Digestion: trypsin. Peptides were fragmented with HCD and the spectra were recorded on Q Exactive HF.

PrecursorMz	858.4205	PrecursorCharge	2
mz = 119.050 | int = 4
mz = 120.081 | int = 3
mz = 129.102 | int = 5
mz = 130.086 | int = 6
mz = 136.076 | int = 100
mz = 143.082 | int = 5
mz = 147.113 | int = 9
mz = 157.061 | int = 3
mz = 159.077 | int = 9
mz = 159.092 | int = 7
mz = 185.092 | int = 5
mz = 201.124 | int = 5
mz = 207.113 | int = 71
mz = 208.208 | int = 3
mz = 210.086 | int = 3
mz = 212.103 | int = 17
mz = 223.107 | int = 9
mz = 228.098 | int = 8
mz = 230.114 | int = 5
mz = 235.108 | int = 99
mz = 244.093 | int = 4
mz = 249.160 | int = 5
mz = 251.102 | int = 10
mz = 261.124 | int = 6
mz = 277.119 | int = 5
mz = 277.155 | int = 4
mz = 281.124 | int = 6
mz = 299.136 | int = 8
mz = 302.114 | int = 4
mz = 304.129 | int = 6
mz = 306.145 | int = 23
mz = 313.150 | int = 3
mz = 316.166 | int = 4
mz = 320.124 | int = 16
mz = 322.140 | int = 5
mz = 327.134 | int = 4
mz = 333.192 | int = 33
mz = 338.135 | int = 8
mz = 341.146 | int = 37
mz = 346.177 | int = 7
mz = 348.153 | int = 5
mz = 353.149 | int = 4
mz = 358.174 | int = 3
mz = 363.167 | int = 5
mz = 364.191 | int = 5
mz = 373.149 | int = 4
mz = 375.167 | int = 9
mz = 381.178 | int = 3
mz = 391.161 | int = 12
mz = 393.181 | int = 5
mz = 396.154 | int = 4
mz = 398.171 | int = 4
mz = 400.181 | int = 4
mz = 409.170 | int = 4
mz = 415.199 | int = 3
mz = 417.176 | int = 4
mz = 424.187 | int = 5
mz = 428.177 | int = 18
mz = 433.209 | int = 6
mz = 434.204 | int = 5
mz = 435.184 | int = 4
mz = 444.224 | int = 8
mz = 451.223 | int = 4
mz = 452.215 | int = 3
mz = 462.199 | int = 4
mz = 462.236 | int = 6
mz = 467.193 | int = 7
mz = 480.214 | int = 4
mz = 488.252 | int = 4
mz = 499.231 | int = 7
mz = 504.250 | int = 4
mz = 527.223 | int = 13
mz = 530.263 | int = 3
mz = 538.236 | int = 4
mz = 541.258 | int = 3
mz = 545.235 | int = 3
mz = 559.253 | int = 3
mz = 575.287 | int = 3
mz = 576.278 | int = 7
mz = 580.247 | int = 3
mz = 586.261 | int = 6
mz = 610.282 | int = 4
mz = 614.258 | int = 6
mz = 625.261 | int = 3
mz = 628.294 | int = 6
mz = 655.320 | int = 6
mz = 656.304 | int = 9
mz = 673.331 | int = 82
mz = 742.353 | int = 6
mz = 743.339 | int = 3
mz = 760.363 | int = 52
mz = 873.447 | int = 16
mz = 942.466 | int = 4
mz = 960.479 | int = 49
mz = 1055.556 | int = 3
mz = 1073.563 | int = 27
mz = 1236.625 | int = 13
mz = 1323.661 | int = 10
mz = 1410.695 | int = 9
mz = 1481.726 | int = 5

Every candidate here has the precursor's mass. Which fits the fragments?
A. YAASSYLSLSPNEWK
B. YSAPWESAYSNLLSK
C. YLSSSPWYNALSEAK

Choose A, YAASSYLSLSPNEWK.

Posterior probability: 0.99
Annotation: 129.102 -> y1-H2O, 130.086 -> y1-NH3, 136.076 -> immonium Y, 143.082 -> AA internal, 147.113 -> y1, 159.077 -> AS internal, 159.092 -> immonium W, 185.092 -> SP internal, 201.124 -> LS internal, 207.113 -> a2, 212.103 -> PN internal, 223.107 -> SY-CO internal, 230.114 -> AAS internal, 235.108 -> b2, 244.093 -> NE internal, 249.160 -> YL-CO internal, 251.102 -> SY internal, 277.155 -> YL internal, 281.124 -> SPN-H2O internal, 299.136 -> SPN internal, 306.145 -> b3, 316.166 -> y2-NH3, 320.124 -> SSY-H2O internal, 333.192 -> y2, 338.135 -> SSY internal, 341.146 -> PNE internal, 375.167 -> b4-H2O, 393.181 -> b4, 409.170 -> ASSY internal, 428.177 -> SPNE internal, 444.224 -> y3-H2O, 452.215 -> a5, 462.199 -> b5-H2O, 462.236 -> y3, 480.214 -> b5, 527.223 -> PNEW internal, 559.253 -> y4-NH3, 576.278 -> y4, 625.261 -> b6-H2O, 655.320 -> y5-H2O, 656.304 -> y5-NH3, 673.331 -> y5, 742.353 -> y6-H2O, 743.339 -> y6-NH3, 760.363 -> y6, 873.447 -> y7, 942.466 -> y8-H2O, 960.479 -> y8, 1055.556 -> y9-H2O, 1073.563 -> y9, 1236.625 -> y10, 1323.661 -> y11, 1410.695 -> y12, 1481.726 -> y13